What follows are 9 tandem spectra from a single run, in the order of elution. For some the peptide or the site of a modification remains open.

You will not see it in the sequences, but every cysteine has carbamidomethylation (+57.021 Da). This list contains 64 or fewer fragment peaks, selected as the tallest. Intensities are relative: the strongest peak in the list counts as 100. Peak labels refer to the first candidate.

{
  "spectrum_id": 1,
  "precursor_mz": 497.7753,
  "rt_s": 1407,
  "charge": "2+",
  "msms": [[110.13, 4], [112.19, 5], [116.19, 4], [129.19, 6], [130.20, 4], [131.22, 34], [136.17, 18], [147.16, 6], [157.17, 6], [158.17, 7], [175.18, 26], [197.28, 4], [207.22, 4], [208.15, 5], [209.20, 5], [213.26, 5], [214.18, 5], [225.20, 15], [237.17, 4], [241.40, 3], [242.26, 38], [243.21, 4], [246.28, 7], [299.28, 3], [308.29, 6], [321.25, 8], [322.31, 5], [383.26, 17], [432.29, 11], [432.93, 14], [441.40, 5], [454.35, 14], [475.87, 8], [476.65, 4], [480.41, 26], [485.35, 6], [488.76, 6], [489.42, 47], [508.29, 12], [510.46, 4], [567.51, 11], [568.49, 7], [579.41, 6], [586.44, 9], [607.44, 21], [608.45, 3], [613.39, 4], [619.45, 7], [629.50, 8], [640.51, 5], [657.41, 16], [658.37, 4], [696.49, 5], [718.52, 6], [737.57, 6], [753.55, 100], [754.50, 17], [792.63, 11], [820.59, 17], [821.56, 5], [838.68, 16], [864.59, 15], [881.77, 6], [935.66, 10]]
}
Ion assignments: y1 +R 175.18 | y4 +TAY 510.46 | y6 +NL 737.57 | y7 +T 838.68 | b4 485.35 | b5 +T 586.44 | b6 +A 657.41 | b7 +Y 820.59 | y1-H2O 157.17 | y1-NH3 158.17 | y2-NH3 321.25 | b2-NH3 241.40 | b6-NH3 640.51 | a1 129.19 | a6 629.50 | a7 792.63 | imm(Y) 136.17 | b6 13C 658.37
Possible peptides:
1. RTNLTAYR - 90%

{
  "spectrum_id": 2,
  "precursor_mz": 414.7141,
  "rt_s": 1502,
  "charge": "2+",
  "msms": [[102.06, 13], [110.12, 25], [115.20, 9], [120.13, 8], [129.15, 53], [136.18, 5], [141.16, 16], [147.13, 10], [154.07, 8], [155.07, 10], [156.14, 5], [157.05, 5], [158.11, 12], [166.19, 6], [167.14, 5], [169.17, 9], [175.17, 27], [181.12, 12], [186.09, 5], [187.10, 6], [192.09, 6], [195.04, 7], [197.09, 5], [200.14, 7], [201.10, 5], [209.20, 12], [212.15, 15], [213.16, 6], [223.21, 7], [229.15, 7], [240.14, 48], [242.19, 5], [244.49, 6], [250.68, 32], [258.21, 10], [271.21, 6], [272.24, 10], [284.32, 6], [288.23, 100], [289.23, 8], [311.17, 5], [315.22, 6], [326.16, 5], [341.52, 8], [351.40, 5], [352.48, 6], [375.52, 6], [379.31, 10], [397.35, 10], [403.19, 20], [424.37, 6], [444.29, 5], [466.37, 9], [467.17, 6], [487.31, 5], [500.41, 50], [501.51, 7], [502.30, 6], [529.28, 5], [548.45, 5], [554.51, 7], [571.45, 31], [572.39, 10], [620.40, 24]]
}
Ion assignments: y1 +R 175.17 | y2 +L 288.23 | y3 +D 403.19 | y4 +P 500.41 | y4(2+) 250.68 | y5 +A 571.45 | b2 +EQ 258.21 | y2-NH3 271.21 | b2-H2O 240.14 | b3-H2O 311.17 | a1 102.06 | y4 13C 501.51 | y5 13C 572.39
Possible peptides:
1. EQAPDLR - 85%
2. anything else - 15%

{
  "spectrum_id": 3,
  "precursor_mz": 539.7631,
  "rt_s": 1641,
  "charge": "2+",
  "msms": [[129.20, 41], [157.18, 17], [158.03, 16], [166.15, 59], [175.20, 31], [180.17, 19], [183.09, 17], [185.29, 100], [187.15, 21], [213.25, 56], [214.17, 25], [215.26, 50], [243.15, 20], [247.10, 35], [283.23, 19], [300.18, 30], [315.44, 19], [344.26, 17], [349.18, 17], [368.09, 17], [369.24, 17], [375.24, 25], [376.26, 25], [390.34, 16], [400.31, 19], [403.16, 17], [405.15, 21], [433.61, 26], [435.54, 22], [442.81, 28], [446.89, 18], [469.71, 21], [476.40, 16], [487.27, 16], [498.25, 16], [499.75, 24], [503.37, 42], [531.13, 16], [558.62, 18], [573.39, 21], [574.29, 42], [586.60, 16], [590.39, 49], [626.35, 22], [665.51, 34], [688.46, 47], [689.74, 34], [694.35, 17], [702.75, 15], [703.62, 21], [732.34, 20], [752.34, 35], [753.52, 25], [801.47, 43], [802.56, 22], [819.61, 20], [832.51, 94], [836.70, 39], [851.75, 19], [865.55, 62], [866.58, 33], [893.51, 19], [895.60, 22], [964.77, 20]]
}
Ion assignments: y1 +R 175.20 | y3 +EA 375.24 | y5 +GA 503.37 | y6 +S 590.39 | y8 +EL 832.51 | b2 +VM[Oxidation] 247.10 | b3 +E 376.26 | y1-H2O 157.18 | y6-NH3 573.39 | parent-H2O(2+) 531.13
Possible peptides:
1. VM[Oxidation]ELSGAEAR - 85%
2. anything else - 15%

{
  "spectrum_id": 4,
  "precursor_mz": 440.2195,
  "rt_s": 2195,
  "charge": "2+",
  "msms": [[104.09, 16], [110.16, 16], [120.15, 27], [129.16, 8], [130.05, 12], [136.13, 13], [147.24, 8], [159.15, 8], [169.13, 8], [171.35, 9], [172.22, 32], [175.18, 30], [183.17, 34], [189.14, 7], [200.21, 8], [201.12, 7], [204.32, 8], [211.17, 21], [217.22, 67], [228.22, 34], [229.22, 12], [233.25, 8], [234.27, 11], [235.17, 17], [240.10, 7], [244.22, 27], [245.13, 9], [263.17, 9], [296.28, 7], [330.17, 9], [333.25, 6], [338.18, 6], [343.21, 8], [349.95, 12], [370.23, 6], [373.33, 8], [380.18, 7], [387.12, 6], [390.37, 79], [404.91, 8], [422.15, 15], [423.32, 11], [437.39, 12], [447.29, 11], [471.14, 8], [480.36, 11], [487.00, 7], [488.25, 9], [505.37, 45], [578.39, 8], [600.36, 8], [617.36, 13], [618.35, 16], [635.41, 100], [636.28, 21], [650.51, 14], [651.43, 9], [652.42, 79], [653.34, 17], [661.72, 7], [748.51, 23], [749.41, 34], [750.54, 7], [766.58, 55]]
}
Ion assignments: y1 +R 175.18 | y3 +TN 390.37 | y4 +D 505.37 | y5 +F 652.42 | y6 +N 766.58 | b2 +LN 228.22 | y3-NH3 373.33 | y5-NH3 635.41 | y6-NH3 749.41 | b2-NH3 211.17 | a2 200.21 | imm(F) 120.15 | y5-NH3 13C 636.28 | y5 13C 653.34 | y6-NH3 13C 750.54
Possible peptides:
1. LNFDTNR - 95%

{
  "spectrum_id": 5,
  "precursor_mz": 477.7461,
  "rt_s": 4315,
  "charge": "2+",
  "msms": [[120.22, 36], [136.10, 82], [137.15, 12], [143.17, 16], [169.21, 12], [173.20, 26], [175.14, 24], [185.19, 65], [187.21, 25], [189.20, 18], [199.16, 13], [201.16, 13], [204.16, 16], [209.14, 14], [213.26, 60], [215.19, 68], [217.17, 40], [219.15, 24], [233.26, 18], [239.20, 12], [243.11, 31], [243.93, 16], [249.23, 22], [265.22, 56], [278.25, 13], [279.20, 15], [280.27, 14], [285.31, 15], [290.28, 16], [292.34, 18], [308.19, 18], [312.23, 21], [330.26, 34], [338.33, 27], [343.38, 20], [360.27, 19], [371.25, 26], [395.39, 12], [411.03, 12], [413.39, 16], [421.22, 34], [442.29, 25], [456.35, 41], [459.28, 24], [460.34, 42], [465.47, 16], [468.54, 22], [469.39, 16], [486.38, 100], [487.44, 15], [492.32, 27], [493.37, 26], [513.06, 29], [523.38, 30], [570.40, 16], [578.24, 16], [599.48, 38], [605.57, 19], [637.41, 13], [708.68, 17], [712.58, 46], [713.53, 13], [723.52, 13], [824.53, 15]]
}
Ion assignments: none made
Possible peptides: not identified

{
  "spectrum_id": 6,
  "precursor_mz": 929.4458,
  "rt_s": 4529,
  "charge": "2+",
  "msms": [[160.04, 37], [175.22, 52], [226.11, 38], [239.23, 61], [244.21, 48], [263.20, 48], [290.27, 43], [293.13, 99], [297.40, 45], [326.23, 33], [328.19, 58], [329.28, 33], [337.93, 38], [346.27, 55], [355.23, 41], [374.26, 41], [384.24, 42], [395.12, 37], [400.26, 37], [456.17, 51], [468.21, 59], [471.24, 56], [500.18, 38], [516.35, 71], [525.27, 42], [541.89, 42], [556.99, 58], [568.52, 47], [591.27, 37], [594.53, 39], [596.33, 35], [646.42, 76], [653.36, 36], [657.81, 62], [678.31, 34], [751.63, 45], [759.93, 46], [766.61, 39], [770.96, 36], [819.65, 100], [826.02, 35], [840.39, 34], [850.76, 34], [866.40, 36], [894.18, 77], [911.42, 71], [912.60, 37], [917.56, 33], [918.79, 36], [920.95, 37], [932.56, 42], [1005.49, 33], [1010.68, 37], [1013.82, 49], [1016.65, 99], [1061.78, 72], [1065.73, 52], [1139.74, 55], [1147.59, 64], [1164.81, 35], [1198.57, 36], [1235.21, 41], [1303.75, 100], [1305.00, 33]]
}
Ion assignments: none made
Possible peptides: no peptide assigned

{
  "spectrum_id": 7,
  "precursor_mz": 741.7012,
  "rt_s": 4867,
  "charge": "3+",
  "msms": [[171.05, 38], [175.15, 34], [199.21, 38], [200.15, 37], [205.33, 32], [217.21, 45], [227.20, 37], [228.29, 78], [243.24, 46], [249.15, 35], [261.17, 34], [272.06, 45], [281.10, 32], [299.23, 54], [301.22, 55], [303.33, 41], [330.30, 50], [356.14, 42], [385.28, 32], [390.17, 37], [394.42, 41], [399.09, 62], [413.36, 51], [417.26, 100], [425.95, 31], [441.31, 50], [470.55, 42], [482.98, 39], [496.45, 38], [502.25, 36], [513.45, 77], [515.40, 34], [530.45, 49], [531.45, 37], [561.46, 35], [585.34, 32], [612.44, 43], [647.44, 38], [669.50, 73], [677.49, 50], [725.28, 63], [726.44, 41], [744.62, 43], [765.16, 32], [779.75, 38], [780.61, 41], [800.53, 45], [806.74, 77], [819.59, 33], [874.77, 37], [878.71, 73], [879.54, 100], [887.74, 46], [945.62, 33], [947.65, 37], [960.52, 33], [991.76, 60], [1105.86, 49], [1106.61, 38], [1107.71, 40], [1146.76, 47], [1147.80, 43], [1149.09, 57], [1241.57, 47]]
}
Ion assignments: none made
Possible peptides: none found

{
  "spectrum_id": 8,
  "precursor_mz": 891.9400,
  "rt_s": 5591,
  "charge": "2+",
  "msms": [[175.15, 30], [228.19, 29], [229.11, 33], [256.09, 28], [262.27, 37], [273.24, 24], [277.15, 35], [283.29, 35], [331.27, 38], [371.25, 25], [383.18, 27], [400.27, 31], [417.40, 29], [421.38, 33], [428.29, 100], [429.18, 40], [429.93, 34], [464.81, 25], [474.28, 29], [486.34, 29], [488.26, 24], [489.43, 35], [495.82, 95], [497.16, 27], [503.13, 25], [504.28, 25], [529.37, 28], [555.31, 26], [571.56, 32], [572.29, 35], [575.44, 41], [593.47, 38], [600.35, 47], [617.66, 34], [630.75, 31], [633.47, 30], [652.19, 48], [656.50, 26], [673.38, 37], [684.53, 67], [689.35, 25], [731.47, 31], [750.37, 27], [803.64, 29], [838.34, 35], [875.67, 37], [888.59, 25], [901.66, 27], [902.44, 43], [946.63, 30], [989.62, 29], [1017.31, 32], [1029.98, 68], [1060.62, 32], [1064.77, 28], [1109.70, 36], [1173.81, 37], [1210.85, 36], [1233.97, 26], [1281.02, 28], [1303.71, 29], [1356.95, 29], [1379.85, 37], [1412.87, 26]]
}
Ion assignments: none made
Possible peptides: not identified

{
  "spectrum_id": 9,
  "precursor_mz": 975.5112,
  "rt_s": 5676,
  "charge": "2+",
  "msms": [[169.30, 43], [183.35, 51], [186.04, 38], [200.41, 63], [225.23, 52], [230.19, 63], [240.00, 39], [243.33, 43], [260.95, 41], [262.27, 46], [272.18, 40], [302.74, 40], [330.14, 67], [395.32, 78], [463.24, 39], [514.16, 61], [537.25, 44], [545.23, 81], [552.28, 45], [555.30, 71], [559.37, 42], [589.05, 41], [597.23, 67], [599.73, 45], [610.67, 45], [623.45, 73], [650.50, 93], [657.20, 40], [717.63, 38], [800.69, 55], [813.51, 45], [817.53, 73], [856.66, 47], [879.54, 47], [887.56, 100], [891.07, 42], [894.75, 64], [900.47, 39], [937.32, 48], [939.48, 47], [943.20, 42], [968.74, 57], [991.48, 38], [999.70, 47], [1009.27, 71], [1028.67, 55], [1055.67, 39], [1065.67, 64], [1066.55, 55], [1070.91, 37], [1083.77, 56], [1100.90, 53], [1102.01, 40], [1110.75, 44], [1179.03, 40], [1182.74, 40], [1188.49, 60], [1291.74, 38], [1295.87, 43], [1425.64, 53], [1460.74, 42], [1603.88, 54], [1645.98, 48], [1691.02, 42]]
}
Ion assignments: none made
Possible peptides: not identified

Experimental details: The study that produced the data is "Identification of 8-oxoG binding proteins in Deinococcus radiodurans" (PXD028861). Sample from Deinococcus radiodurans R1 = ATCC 13939 = DSM 20539. Sample details: strain: R1 (ATCC 13939); material: whole-cell lysate; genotype: wild type; treatment: 8-oxoG-modified RNA bait; medium: TGY; time: harvested at OD600 0.8; extract: RNA affinity pull-down eluate. Proteolytic enzyme: trypsin. MS/MS fragmentation: HCD. Low-resolution MS/MS; allow 0.5 m/z on fragment masses.